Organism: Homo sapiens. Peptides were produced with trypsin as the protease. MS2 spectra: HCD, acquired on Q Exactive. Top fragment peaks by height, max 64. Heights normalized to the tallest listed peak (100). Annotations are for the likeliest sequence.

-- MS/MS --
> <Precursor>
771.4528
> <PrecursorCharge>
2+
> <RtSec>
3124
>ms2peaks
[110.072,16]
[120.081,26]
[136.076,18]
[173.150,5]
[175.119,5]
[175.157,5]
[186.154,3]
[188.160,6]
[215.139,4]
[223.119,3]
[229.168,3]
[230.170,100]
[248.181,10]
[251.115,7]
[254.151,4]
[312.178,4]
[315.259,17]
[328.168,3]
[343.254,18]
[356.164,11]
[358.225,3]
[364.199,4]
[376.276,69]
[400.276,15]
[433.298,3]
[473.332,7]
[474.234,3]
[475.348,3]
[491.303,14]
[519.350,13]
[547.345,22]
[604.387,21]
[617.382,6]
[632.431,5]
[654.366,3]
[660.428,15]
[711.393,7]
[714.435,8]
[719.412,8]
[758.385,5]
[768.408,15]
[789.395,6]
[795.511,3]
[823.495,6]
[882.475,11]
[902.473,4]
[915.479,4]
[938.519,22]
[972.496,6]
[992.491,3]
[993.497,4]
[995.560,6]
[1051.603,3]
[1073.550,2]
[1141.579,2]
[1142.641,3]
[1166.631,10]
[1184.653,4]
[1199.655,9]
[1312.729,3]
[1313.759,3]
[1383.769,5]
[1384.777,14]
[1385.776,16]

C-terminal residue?
Lysine, K.

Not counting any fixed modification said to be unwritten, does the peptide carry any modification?
Yes, this peptide carries a TMT 6/10/11-plex tag on the N-terminus and a TMT 6/10/11-plex tag on K9.

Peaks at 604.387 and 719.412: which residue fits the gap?
A gap of 115.025 fits aspartate (D), residue mass 115.027.

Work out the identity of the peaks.
376.276	y1
491.303	y2
604.387	y3
719.412	y4
882.475	y5
995.560	y6
1142.641	y7
1199.655	y8
343.254	b1
400.276	b2
547.345	b3
660.428	b4
823.495	b5
938.519	b6
1051.603	b7
1166.631	b8
315.259	a1
519.350	a3
632.431	a4
120.081	imm F
136.076	imm Y
230.170	cleaved tag

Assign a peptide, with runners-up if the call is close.
[TMT6plex]-LGFLYDLDK[TMT6plex]
Posterior probability: 0.99